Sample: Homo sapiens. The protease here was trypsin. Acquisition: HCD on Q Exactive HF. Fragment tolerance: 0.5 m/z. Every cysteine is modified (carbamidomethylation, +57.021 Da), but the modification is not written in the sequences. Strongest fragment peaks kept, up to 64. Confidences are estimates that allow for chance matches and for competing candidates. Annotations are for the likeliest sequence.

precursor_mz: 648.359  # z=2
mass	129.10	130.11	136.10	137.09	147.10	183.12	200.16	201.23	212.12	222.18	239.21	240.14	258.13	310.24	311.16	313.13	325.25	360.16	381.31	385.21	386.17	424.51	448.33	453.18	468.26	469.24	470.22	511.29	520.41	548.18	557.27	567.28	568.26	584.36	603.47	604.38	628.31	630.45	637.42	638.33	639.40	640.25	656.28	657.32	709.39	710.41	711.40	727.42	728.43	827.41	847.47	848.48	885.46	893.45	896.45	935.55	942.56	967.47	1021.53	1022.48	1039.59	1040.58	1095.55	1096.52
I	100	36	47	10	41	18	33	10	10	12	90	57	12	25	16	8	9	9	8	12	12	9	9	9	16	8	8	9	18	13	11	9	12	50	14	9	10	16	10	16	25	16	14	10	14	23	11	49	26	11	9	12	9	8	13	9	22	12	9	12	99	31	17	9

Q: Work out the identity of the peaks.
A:
m/z 147.10: y1 +K
m/z 630.45: y5
m/z 727.42: y6 +P
m/z 885.46: y8 +GT
m/z 942.56: y9 +G
m/z 1039.59: y10 +P
m/z 520.41: y10^2+
m/z 584.36: y11^2+ +K
m/z 468.26: b5
m/z 893.45: b9
m/z 1021.53: b10 +Q
m/z 129.10: y1-H2O
m/z 258.13: y2-NH3
m/z 385.21: y3-H2O
m/z 710.41: y6-NH3
m/z 239.21: b2-H2O
m/z 511.29: b10^2+ or y10-H2O^2+
m/z 639.40: prec-H2O^2+
m/z 711.40: y6-NH3 13C
m/z 728.43: y6 13C
m/z 1040.58: y10 13C

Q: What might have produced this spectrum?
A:
- QKPGGTPNLQQK: very strong

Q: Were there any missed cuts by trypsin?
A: There are none.